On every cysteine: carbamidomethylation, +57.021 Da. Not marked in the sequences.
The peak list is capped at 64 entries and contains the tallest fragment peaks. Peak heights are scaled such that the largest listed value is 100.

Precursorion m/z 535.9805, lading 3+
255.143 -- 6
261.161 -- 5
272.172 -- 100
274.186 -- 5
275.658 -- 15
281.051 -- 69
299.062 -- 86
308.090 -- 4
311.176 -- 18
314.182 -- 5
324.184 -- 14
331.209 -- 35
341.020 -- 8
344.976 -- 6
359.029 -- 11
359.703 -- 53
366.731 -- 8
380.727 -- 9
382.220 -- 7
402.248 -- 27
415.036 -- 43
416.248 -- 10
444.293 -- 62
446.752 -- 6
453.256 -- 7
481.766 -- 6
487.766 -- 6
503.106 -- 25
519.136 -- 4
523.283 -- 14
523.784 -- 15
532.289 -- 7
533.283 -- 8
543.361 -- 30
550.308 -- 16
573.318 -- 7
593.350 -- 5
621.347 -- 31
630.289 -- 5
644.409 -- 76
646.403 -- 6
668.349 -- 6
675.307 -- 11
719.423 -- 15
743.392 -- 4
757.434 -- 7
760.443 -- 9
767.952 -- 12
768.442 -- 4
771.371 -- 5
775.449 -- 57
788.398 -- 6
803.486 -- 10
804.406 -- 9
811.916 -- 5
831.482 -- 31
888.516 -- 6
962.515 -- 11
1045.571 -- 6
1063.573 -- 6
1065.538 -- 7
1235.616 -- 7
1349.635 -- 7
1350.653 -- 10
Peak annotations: 274.19 is y2 | 331.21 is y3 | 444.29 is y4 | 543.36 is y5 | 644.41 is y6 | 775.45 is y7 | 719.42 is y13²⁺ | 767.95 is y14²⁺ | 453.26 is b4 | 550.31 is b5 | 275.66 is b5²⁺ | 621.35 is b6 | 311.18 is b6²⁺ | 359.70 is b7²⁺ | 831.48 is b8 | 416.25 is b8²⁺ | 962.52 is b9 | 481.77 is b9²⁺ | 1063.57 is b10 | 532.29 is b10²⁺ | 314.18 is y3-NH3 | 757.43 is y7-H2O | 533.28 is b5-NH3 | 1045.57 is b10-H2O | 523.28 is b10-H2O²⁺ | 593.35 is a6 | 803.49 is a8 | 382.22 is int PQR | 523.78 is b10-H2O²⁺+i
Top hit: APQRPAPIMTVLGVR
Confidence in the match: very high, 99%
Alternatives: -
Elemental formula: C71H124N22O18S; Precursor error: +0.7 ppm; Cleavages seen: 12 of 14; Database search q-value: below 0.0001; Residues the ladder does not order: Q3-R4, V14-R15

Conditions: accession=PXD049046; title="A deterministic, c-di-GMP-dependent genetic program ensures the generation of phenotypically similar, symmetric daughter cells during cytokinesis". This sample is of Myxococcus xanthus origin. The peptides result from digestion with trypsin. Acquisition: HCD on Orbitrap Exploris 480.